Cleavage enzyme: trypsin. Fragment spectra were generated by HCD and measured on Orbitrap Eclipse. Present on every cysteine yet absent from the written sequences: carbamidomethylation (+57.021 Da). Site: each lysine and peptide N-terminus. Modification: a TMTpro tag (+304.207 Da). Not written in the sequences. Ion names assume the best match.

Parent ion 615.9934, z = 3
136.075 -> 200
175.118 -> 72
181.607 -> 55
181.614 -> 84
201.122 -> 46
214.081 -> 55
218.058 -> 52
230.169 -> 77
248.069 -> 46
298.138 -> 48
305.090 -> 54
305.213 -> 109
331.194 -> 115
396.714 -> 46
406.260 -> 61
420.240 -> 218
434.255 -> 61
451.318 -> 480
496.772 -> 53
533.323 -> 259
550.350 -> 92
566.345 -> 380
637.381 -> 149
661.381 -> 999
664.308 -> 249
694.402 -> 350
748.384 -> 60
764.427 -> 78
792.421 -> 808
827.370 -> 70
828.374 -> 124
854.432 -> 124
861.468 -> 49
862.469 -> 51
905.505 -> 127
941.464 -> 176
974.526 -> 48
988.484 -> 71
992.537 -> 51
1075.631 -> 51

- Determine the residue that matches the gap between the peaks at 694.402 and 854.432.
  Measured gap 160.030 versus residue mass 160.031: a match to cysteine (C) with carbamidomethylation.

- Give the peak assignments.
  451.318 → y1 +K
566.345 → y2 +D
637.381 → y3 +A
694.402 → y4 +G
854.432 → y5 +C
941.464 → y6 +S
420.240 → b1 +D
533.323 → b2 +I
661.381 → b3 +Q
792.421 → b4 +M
905.505 → b5 +I
992.537 → b6 +S
974.526 → b6-H2O
764.427 → a4
201.122 → internal IS
218.058 → internal CG
248.069 → internal SC
305.090 → internal SCG
305.213 → tag ion

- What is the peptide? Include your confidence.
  {"DIQMISCGADK": "very strong"}